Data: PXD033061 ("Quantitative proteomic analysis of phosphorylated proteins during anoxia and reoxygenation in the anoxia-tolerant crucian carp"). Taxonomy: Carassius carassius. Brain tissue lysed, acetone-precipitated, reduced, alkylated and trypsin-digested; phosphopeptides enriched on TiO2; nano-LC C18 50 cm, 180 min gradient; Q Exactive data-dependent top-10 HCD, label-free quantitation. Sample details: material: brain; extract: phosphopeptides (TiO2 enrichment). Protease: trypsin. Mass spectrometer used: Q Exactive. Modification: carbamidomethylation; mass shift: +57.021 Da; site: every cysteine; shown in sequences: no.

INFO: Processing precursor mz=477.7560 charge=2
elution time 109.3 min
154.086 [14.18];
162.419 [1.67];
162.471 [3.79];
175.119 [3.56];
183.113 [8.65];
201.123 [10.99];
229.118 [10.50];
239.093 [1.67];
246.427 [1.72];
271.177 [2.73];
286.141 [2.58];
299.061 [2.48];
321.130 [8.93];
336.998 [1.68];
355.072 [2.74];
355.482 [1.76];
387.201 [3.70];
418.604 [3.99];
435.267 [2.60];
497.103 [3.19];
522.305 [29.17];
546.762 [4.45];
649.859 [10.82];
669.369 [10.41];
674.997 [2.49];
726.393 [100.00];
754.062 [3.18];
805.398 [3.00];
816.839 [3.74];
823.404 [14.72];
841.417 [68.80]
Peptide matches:
1) LDGFSFLR (firm, 99%)
Modified residues: none
Theoretical neutral mass: 953.4971 Da
Mass error: +0.4 ppm
Explained intensity: 74%
Bond coverage: 6 of 7
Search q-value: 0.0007
Precursor neutral mass: 953.497 Da
Fragment matches: 175.119 (y1 +R), 435.267 (y3 +FL), 522.305 (y4 +S), 669.369 (y5 +F), 726.393 (y6 +G), 841.417 (y7 +D), 229.118 (b2 +LD), 286.141 (b3 +G), 271.177 (y2-NH3), 823.404 (y7-H2O), 201.123 (a2)